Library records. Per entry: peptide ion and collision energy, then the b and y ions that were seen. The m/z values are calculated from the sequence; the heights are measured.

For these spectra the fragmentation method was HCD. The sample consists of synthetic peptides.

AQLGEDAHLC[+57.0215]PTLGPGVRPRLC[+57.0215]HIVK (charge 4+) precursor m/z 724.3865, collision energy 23
1022.593  78 (y(8))
985.499  28 (b(19)++)
899.148  1000 (y(24)+++)
861.453  603 (y(23)+++)
842.446  63 (y(22)+++)
822.374  28 (b(8))
800.407  30 (b(22)+++)
761.089  64 (y(20)+++)
737.410  42 (y(19)+++)
703.840  36 (b(13)++)
657.335  51 (b(19)+++)
647.298  121 (b(12)++)
313.187  104 (b(3))
200.103  477 (b(2))
147.113  69 (y(1))

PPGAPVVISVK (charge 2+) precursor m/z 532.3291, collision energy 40
966.598  269 (y(10))
869.545  348 (y(9))
818.477  125 (b(9))
741.487  457 (y(7))
731.445  108 (b(8))
618.361  577 (b(7))
545.366  189 (y(5))
519.293  413 (b(6))
483.803  347 (y(10)++)
446.297  221 (y(4))
420.224  47 (b(5))
371.247  83 (y(7)++)
333.213  371 (y(3))
323.171  422 (b(4))
252.134  73 (b(3))
246.181  229 (y(2))
195.113  112 (b(2))
147.113  1000 (y(1))

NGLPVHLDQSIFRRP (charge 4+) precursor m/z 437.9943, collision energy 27
732.907  118 (y(12)++)
684.381  94 (y(11)++)
634.847  391 (y(10)++)
566.317  190 (y(9)++)
545.642  48 (y(14)+++)
526.635  33 (y(13)+++)
509.775  92 (y(8)++)
488.941  1000 (y(12)+++)
456.590  78 (y(11)+++)
452.262  75 (y(7)++)
423.567  327 (y(10)+++)
382.208  10 (b(4))
285.156  35 (b(3))
172.072  42 (b(2))
116.071  17 (y(1))

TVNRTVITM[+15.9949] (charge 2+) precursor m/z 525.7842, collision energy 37
949.514  6 (y(8))
885.515  69 (b(8))
850.445  122 (y(7))
784.468  308 (b(7))
736.402  11 (y(6))
671.383  417 (b(6))
572.315  171 (b(5))
479.253  3 (y(4))
471.267  129 (b(4))
392.737  3 (b(7)++)
380.185  32 (y(3))
336.195  9 (b(6)++)
315.166  13 (b(3))
286.661  21 (b(5)++)
267.101  759 (y(2))
201.123  167 (b(2))
166.053  1000 (y(1))

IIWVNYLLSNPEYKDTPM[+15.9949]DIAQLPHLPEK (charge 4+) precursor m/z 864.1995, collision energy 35
1720.857  32 (y(15))
1605.831  23 (b(13))
1605.830  23 (y(14))
1504.783  90 (y(13))
1442.768  24 (b(12))
1414.712  24 (y(24)++)
1276.639  64 (y(22)++)
1260.695  51 (y(11))
1220.097  71 (y(21)++)
1211.604  31 (b(20)++)
1176.581  36 (y(20)++)
1145.668  87 (y(10))
1119.559  167 (y(19)++)
1032.584  262 (y(9))
1006.512  42 (y(17)++)
975.504  23 (b(16)++)
961.547  123 (y(8))
924.980  39 (b(15)++)
924.980  39 (y(16)++)
902.513  42 (b(7))
860.932  19 (y(15)++)
833.488  145 (y(7))
803.419  33 (y(14)++)
789.429  106 (b(6))
752.895  105 (y(13)++)
720.404  855 (y(6))
626.366  31 (b(5))
623.351  71 (y(5))
516.795  26 (y(9)++)
512.323  82 (b(4))
486.292  269 (y(4))
413.255  430 (b(3))
373.208  1000 (y(3))
360.706  64 (y(6)++)
312.179  14 (y(5)++)
276.155  73 (y(2))
227.175  613 (b(2))
187.108  17 (y(3)++)
147.113  130 (y(1))

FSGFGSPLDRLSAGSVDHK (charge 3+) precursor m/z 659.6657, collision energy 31
915.461  589 (y(18)++)
871.945  1000 (y(17)++)
843.434  357 (y(16)++)
793.388  238 (b(8))
769.900  892 (y(15)++)
741.389  249 (y(14)++)
740.365  176 (b(15)++)
697.873  769 (y(13)++)
642.321  136 (y(6))
292.129  150 (b(3))
284.172  571 (y(2))
235.108  529 (b(2))
200.103  877 (y(3)++)
147.113  349 (y(1))

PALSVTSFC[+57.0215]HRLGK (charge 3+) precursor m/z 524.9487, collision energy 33
1291.658  52 (y(11))
1204.625  46 (y(10))
1105.557  329 (y(9))
1004.509  279 (y(8))
917.477  180 (y(7))
770.409  306 (y(6))
738.393  808 (y(13)++)
713.867  14 (b(13)++)
702.874  1000 (y(12)++)
685.356  27 (b(12)++)
656.361  25 (b(7))
646.332  858 (y(11)++)
628.814  40 (b(11)++)
610.378  264 (y(5))
602.816  280 (y(10)++)
569.329  18 (b(6))
553.282  485 (y(9)++)
502.758  183 (y(8)++)
473.319  143 (y(4))
468.282  21 (b(5))
459.242  110 (y(7)++)
385.708  61 (y(6)++)
369.213  64 (b(4))
317.218  76 (y(3))
305.693  31 (y(5)++)
282.181  227 (b(3))
237.163  12 (y(4)++)
204.134  72 (y(2))
169.097  861 (b(2))
159.113  117 (y(3)++)
147.113  61 (y(1))

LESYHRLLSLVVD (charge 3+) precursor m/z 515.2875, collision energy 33
1311.742  64 (b(11))
1214.689  25 (y(10))
1212.674  190 (b(10))
1099.589  61 (b(9))
1012.557  41 (b(8))
786.389  26 (b(6))
656.375  267 (b(11)++)
630.288  25 (b(5))
607.848  96 (y(10)++)
606.840  623 (b(10)++)
550.298  1000 (b(9)++)
506.782  272 (b(8)++)
450.240  122 (b(7)++)
393.698  44 (b(6)++)
330.166  29 (b(3))
243.134  169 (b(2))
233.113  314 (y(2))
134.045  580 (y(1))

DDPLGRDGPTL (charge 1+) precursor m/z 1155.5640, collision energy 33
1040.537  100 (y(10))
1024.469  6 (b(10))
925.510  1000 (y(9))
828.457  4 (y(8))
826.369  7 (b(8))
769.348  38 (b(7))
715.373  12 (y(7))
658.352  6 (y(6))
654.321  20 (b(6))
502.251  5 (y(5))
498.219  5 (b(5))
441.198  5 (b(4))
387.224  5 (y(4))
330.202  15 (y(3))
328.114  15 (b(3))

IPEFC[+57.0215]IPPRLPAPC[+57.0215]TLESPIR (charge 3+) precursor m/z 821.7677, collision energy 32
1391.750  8 (b(12))
1353.719  15 (y(12))
1240.635  35 (y(11))
1175.606  78 (y(20)++)
1143.583  7 (y(10))
1127.080  172 (y(19)++)
1110.576  9 (b(9))
1072.546  54 (y(9))
1062.558  229 (y(18)++)
989.024  219 (y(17)++)
975.493  17 (y(8))
909.009  172 (y(16)++)
852.467  1000 (y(15)++)
815.462  30 (y(7))
803.940  64 (y(14)++)
760.370  21 (b(6))
755.414  32 (y(13)++)
714.414  17 (y(6))
677.363  4 (y(12)++)
647.286  79 (b(5))
620.821  4 (y(11)++)
612.334  4 (b(10)++)
601.330  17 (y(5))
555.792  11 (b(9)++)
536.776  47 (y(9)++)
488.250  7 (y(8)++)
487.255  26 (b(4))
472.288  80 (y(4))
385.256  7 (y(3))
340.187  59 (b(3))
288.203  11 (y(2))
211.144  71 (b(2))
175.119  62 (y(1))

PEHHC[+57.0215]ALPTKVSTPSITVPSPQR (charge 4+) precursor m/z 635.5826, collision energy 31
928.970  44 (b(17)++)
878.446  69 (b(16)++)
845.372  90 (b(7))
821.904  96 (b(15)++)
784.431  69 (y(7))
746.384  19 (b(21)+++)
729.862  52 (b(13)++)
683.383  71 (y(6))
635.822  549 (b(11)++)
619.649  48 (b(17)+++)
585.966  26 (b(16)+++)
584.315  1000 (y(5))
548.272  47 (b(15)+++)
501.220  29 (b(4))
487.262  40 (y(4))
423.190  120 (b(7)++)
400.230  95 (y(3))
366.648  46 (b(6)++)
364.162  14 (b(3))
292.661  212 (y(5)++)
227.103  52 (b(2))
175.119  63 (y(1))

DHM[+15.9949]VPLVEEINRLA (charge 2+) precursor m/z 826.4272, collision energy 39
1252.726  108 (y(11))
1153.658  789 (y(10))
1056.605  44 (y(9))
943.521  67 (y(8))
844.452  78 (y(7))
715.410  108 (y(6))
709.334  5 (b(6))
586.367  89 (y(5))
577.332  5 (y(10)++)
499.197  87 (b(4))
473.283  36 (y(4))
469.226  11 (b(8)++)
400.129  732 (b(3))
359.240  31 (y(3))
253.093  1000 (b(2))
203.139  9 (y(2))

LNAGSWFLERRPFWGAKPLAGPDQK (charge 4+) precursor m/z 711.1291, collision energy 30
1018.499  108 (b(9))
1009.031  799 (b(17)++)
944.984  167 (b(16)++)
910.142  763 (y(24)+++)
909.465  118 (b(15)++)
899.135  158 (b(24)+++)
872.127  788 (y(23)+++)
856.448  1000 (b(23)+++)
848.448  468 (y(22)+++)
825.446  466 (y(8))
787.915  96 (b(13)++)
743.069  143 (b(19)+++)
728.394  326 (y(7))
705.374  360 (b(18)+++)
615.310  847 (y(6))
544.273  407 (y(5))
487.251  104 (y(4))
413.227  880 (y(8)++)
299.171  141 (b(3))
275.171  608 (y(2))
244.129  45 (y(4)++)
228.134  781 (b(2))
147.113  346 (y(1))